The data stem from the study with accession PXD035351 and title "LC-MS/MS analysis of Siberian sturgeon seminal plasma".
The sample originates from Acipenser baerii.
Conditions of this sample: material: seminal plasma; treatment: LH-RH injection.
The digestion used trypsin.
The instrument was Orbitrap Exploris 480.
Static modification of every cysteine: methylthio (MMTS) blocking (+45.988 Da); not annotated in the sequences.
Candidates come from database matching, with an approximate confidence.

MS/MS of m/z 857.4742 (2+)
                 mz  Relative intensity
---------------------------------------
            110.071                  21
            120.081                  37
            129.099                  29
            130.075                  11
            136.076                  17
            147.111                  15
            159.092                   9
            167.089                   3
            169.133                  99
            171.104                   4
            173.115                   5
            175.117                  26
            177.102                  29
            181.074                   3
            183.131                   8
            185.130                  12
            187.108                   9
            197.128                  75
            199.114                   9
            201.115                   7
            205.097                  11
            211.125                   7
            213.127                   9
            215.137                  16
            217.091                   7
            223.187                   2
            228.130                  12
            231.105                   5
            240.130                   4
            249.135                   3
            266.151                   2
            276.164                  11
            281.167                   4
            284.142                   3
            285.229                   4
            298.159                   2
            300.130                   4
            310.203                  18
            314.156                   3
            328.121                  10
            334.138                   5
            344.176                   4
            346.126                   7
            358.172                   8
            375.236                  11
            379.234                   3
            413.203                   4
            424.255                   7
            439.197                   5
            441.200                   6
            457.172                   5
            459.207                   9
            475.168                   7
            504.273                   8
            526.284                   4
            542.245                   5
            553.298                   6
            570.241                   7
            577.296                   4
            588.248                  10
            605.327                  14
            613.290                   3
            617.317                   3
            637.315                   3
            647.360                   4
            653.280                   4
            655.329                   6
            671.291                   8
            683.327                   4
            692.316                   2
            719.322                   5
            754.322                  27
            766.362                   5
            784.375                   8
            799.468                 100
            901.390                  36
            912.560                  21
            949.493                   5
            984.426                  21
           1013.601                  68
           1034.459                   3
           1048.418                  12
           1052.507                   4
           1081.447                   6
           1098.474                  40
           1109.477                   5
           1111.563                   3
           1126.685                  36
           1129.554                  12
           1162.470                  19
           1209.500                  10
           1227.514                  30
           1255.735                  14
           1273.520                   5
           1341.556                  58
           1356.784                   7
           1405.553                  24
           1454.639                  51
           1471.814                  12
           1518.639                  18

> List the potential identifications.
IEDTEITIPVSEIVR [very likely]

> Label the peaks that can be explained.
  175.117 y1+
  215.137 a2+
  346.126 internal EDT
  413.203 internal PVSE
  441.200 b4-H2O+
  459.207 b4+
  475.168 internal EDTE
  570.241 b5-H2O+
  588.248 b5+
  683.327 b6-H2O+
  784.375 b7-H2O+
  799.468 y7+
  912.560 y8+
  1013.601 y9+
  1126.685 y10+
  1255.735 y11+
  1356.784 y12+
  1471.814 y13+

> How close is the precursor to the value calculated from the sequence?
Against the calculated m/z of 857.4671, the error is +8.3 ppm.

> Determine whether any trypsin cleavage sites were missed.
Zero missed sites.